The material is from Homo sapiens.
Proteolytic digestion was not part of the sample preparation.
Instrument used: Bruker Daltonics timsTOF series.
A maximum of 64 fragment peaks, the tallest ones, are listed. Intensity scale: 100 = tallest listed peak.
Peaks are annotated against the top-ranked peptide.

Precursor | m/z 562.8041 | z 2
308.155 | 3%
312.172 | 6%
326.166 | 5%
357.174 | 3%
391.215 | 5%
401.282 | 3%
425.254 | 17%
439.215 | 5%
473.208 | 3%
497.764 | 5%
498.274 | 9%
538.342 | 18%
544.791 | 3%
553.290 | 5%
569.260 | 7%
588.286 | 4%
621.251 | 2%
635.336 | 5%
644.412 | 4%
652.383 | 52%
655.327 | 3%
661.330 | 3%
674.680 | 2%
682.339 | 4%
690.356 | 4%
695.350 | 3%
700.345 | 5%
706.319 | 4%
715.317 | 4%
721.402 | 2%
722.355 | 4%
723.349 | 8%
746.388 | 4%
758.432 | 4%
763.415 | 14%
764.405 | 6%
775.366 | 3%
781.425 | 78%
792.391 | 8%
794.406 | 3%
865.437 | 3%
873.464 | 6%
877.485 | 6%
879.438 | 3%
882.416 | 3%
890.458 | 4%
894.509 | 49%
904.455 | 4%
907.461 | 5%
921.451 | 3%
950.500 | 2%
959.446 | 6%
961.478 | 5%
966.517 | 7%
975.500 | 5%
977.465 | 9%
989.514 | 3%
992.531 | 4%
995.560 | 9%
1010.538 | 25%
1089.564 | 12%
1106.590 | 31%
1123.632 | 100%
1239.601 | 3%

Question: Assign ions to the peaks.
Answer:
312.172  y2 +HR
425.254  y3 +L
538.342  y4 +L
652.383  y5 +N
781.425  y6 +E
391.215  y6^2
894.509  y7 +I
995.560  y8 +T
498.274  y8^2
473.208  b4
700.345  b6 +NL
950.500  b8 +LH
763.415  y6-H2O
764.405  y6-NH3
877.485  y7-NH3
326.166  b3-H2O
569.260  b5-H2O
682.339  b6-H2O
357.174  internal IEN

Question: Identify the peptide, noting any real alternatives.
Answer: {"ETIENLLHR": 0.99}
Likely interfering peptide: RHADLEIRL (2+, m/z 561.82): y3 401.282, b6 722.355, y6 758.432, y8 966.517